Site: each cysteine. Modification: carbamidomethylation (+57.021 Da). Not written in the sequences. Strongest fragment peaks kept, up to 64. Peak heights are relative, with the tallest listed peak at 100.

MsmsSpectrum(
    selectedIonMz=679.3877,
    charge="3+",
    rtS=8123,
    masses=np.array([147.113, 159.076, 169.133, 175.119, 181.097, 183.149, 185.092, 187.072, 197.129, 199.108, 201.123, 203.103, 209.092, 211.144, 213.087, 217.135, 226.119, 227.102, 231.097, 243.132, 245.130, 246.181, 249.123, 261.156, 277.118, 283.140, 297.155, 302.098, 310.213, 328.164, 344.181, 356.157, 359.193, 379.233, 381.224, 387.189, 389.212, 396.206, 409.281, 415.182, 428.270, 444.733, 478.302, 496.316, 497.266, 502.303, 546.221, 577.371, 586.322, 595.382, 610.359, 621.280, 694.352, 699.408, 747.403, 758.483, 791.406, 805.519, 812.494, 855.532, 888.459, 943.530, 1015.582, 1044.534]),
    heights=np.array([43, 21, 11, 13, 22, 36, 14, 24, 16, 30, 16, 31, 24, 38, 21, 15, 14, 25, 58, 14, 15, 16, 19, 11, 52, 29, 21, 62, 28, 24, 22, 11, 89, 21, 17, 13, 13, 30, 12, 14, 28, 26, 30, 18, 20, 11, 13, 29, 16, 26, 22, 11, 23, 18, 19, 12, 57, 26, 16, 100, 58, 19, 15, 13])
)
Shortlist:
1) VPIVSVPIIETPPPDTPHK, probability 99%
Modifications: none | Formula: C95H154N22O27 | Error: +2.9 ppm | Bond coverage: 11 of 18 | From protein: Protein kinase domain-containing protein (gck-4, A0A4V0IKG6) | Protein's organism: Caenorhabditis elegans | Order taken from the database: V1-P2, P7-I8, I9-T11, P14-T16, P17-H18
Assignments: y1 147.113 | a2 169.133 | b2 197.129 | b3 310.213 | IET internal 344.181 | y3 381.224 | y7++ 396.206 | b4 409.281 | y8++ 444.733 | b5-H2O 478.302 | b5 496.316 | b6-H2O 577.371 | b6 595.382 | y6 694.352 | y7 791.406 | b8 805.519 | y8 888.459

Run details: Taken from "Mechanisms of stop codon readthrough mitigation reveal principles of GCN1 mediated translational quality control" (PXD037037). Species in the dataset: Caenorhabditis elegans and Homo sapiens. Proteolytic enzyme: trypsin. Spectra from Q Exactive HF, fragmentation method HCD.